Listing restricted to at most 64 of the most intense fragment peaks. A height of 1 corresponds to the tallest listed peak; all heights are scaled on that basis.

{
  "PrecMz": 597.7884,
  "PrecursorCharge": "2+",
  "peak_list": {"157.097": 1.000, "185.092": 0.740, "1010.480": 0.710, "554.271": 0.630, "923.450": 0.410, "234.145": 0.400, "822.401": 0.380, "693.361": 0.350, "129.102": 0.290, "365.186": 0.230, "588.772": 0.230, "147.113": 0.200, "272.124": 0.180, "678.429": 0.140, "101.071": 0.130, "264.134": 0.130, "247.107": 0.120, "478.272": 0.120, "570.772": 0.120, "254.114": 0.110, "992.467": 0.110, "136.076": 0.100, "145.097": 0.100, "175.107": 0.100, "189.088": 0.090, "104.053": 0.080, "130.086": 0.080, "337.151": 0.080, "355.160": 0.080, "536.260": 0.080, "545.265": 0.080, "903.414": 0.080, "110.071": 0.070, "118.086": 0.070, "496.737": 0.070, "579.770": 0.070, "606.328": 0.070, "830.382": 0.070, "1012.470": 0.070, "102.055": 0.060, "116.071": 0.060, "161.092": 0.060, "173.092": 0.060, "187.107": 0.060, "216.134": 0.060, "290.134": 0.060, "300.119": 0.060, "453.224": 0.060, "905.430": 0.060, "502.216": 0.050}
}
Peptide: SPSTESQLMSK (0.99)
Intensity explained: 79%
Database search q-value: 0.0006
Protein: Beta-adducin (Add2, Q9QYB8)
Location: 530-540
Organism: Mus musculus
Measured neutral mass: 1193.562 Da
Residues the ladder does not order: none
Interpreted peaks: imm. Q (101.071) | imm. E (102.055) | imm. M (104.053) | y1-H2O (129.102) | y1-NH3 (130.086) | y1 (147.113) | a2 (157.097) | internal ST-CO (161.092) | b2 (185.092) | internal ST (189.088) | y2-H2O (216.134) | y2 (234.145) | b3-H2O (254.114) | b3 (272.124) | b4-H2O (355.160) | y3 (365.186) | y8-H2O++ (453.224) | y4 (478.272) | y9-H2O++ (496.737) | b5 (502.216) | y10-H2O++ (545.265) | y10++ (554.271) | y5 (606.328) | y6 (693.361) | y7 (822.401) | b8 (830.382) | y8-H2O (905.430) | y8 (923.450) | y9-H2O (992.467) | y9 (1010.480)

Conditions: Sample from Mus musculus. Experimental condition: material: brain. Digestion was done with trypsin. Mass spectrometer used: Q Exactive.